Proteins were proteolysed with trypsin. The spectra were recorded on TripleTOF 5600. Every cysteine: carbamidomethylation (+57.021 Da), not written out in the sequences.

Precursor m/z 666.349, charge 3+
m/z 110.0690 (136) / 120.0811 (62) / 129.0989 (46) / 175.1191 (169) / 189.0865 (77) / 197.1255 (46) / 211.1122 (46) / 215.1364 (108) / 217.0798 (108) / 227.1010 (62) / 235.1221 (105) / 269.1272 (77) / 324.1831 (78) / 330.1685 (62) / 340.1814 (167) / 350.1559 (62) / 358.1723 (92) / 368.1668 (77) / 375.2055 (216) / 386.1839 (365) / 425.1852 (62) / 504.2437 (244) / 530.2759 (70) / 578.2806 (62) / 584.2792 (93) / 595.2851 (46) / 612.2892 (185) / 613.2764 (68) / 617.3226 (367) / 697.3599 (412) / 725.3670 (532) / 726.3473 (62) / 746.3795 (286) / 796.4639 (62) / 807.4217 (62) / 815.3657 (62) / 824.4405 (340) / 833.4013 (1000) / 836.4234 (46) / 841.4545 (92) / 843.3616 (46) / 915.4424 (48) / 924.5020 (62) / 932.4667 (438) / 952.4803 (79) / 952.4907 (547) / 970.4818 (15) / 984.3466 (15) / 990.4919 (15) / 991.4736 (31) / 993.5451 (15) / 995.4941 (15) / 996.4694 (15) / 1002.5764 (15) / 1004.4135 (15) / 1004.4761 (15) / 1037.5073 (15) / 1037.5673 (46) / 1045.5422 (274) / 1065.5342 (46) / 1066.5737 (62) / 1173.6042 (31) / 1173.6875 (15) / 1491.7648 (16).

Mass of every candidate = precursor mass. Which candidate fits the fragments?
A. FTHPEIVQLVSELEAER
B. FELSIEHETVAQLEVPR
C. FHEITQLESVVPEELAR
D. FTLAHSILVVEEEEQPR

The answer is A, FTHPEIVQLVSELEAER. Count the b and y ions that match: 14 for A, 1 for B, 2 for C and 1 for D.

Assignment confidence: 99%
Fragment matches:
* 175.1191 = y1
* 375.2055 = y3
* 504.2437 = y4
* 617.3226 = y5
* 746.3795 = y6
* 833.4013 = y7
* 932.4667 = y8
* 1045.5422 = y9
* 1173.6042 = y10
* 386.1839 = b3
* 612.2892 = b5
* 725.3670 = b6
* 824.4405 = b7
* 952.4907 = b8
* 358.1723 = y3-NH3
* 915.4424 = y8-NH3
* 368.1668 = b3-H2O
* 924.5020 = a8
* 227.1010 = int. PE
* 235.1221 = int. HP
* 330.1685 = int. SEL
* 110.0690 = imm. H
* 120.0811 = imm. F